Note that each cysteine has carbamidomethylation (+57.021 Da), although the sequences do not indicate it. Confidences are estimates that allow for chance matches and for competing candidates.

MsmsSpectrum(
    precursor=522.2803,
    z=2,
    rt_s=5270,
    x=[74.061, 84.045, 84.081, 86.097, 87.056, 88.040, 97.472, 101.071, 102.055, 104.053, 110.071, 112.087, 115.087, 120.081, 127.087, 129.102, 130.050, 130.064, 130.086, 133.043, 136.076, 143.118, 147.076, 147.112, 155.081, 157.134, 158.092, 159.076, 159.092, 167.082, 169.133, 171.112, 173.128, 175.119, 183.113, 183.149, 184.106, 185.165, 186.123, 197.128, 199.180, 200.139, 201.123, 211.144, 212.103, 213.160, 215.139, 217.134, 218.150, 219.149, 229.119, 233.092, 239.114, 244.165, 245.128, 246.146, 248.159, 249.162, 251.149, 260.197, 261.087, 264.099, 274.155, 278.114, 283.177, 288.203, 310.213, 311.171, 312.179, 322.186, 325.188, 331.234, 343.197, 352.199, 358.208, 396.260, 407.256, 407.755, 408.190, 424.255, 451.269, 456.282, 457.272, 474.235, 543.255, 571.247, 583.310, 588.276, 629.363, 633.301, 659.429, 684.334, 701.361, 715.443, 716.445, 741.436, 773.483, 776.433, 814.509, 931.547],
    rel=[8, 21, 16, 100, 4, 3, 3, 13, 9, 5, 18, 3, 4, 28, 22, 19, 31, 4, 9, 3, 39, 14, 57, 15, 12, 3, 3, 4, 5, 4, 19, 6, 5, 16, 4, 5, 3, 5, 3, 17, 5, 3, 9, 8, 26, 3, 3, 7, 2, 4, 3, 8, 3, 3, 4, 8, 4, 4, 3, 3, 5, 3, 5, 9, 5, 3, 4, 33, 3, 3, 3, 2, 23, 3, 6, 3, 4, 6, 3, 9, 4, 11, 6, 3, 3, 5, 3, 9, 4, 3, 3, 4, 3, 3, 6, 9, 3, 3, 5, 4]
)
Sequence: YNPNVLPVQ (98%)
Chemical formula: C48H74N12O14 | Calculated monoisotopic mass: 1042.5447 Da | Precursor mass error: +1.2 ppm | Bond coverage: 5 of 8 | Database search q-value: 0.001 | Source protein: Sodium/potassium-transporting ATPase subunit beta-1 (Atp1b1, P14094) | Residues: 205-213 | Species: Mus musculus | Measured neutral mass: 1042.546 Da | Specificity: one end was not made by the enzyme | Order not fixed by the main ion series: Y1-N2, P3-V5
Ions assigned: 147.08 -> y1+, 246.15 -> y2+, 343.20 -> y3+, 456.28 -> y4+, 278.11 -> b2+, 588.28 -> b5+, 701.36 -> b6+, 130.05 -> y1-NH3+, 229.12 -> y2-NH3+, 325.19 -> y3-H2O+, 261.09 -> b2-NH3+, 571.25 -> b5-NH3+, 684.33 -> b6-NH3+, 310.21 -> internal VLP, 311.17 -> internal PNV, 424.26 -> internal PNVL, 84.05 -> imm. Q-NH3, 86.10 -> imm. L/I, 87.06 -> imm. N, 101.07 -> imm. Q, 136.08 -> imm. Y

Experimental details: Sample species: Mus musculus. Experimental condition: genotype: wild type. Cleavage enzyme: trypsin. Instrument: Q Exactive Plus, HCD.